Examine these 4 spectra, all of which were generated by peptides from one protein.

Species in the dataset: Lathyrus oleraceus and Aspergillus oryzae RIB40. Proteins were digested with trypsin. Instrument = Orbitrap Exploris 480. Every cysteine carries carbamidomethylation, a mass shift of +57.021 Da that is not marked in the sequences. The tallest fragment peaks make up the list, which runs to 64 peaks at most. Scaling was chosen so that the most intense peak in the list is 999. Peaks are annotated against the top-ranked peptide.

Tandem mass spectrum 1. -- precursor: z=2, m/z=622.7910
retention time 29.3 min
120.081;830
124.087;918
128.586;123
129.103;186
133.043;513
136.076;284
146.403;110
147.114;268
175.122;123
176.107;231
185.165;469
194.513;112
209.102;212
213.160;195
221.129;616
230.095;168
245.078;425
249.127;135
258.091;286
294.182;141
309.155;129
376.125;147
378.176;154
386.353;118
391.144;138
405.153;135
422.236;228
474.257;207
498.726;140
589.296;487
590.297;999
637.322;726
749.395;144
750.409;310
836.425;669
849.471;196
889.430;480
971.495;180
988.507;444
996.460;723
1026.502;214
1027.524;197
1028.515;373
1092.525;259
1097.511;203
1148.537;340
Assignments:
- 147.11: y1 +K
- 294.18: y2 +F
- 422.24: y3 +Q
- 749.40: y6 +QAQ
- 836.43: y7 +S
- 996.46: y8 +C
- 498.73: y8(2+)
- 1097.51: y9 +T
- 249.13: b2 +FT
- 129.10: y1-H2O
- 391.14: b3-H2O
- 221.13: a2
- 120.08: immonium F
- 133.04: immonium C(cam)
Rank 1: FTCSQAQQFK - near certain, 99%

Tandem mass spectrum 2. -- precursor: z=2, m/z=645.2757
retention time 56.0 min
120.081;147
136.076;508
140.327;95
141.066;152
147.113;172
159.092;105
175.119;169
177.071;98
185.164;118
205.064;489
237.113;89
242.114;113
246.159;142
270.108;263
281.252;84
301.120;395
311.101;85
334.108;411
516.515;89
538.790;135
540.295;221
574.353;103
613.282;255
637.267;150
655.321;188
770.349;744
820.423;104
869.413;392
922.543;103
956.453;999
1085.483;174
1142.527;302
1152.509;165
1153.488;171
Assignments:
- 175.12: y1 +R
- 246.16: y2 +A
- 540.30: y4 +FF
- 655.32: y5 +D
- 770.35: y6 +D
- 869.41: y7 +V
- 956.45: y8 +S
- 1085.48: y9 +E
- 1142.53: y10 +G
- 205.06: b2 +M[Oxidation]G
- 334.11: b3 +E
- 141.07: b2-CH4SO
- 270.11: b3-CH4SO
- 177.07: a2
- 613.28: p-CH4SO(2+)
- 120.08: immonium F
Rank 1: M[Oxidation]GESVDDFFAR - near certain, 99%

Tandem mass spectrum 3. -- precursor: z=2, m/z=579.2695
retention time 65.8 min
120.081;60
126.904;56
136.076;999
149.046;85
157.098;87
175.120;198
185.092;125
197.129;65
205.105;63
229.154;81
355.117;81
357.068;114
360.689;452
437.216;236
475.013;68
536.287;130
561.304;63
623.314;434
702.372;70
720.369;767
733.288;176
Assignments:
- 175.12: y1 +R
- 437.22: y3 +FD
- 536.29: y4 +V
- 623.31: y5 +S
- 720.37: y6 +P
- 360.69: y6(2+)
- 157.10: PS-CO internal
- 185.09: PS internal
- 120.08: immonium F
- 136.08: immonium Y
Rank 1: [Gln->pyro-Glu]-QYYPSVFDR - near certain, 98%

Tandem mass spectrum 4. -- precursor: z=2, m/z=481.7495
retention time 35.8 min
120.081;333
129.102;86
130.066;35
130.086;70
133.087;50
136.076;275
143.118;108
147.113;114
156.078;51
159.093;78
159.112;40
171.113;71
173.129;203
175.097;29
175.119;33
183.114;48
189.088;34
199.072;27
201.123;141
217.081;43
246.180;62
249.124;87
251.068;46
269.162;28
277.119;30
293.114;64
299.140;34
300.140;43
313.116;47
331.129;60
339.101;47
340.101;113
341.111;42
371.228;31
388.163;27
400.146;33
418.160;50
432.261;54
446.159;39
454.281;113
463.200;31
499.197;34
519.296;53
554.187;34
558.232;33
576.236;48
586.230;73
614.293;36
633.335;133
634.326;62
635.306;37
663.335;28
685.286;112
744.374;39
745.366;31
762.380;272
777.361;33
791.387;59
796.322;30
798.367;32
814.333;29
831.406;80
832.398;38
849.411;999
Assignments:
- 147.11: y1 +K
- 246.18: y2 +V
- 432.26: y3 +W
- 519.30: y4 +S
- 633.34: y5 +N
- 762.38: y6 +E
- 849.41: y7 +S
- 201.12: b2 +IS
- 129.10: y1-H2O
- 130.09: y1-NH3
- 744.37: y6-H2O
- 831.41: y7-H2O
- 183.11: b2-H2O
- 173.13: a2
- 189.09: SE-CO internal
- 199.07: SE-H2O internal
- 217.08: SE internal
- 388.16: NSW internal
- 418.16: SENS internal
- 159.09: immonium W
Rank 1: ISENSWVK - near certain, 99%

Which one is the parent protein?
Alpha-mannosidase (AO090005001458, Q2UPY6, Aspergillus oryzae).

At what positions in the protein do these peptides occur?
FTCSQAQQFK (326-335), QYYPSVFDR (339-347), MGESVDDFFAR (525-535), ISENSWVK (813-820).

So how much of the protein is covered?
38 of its 1087 residues (3%).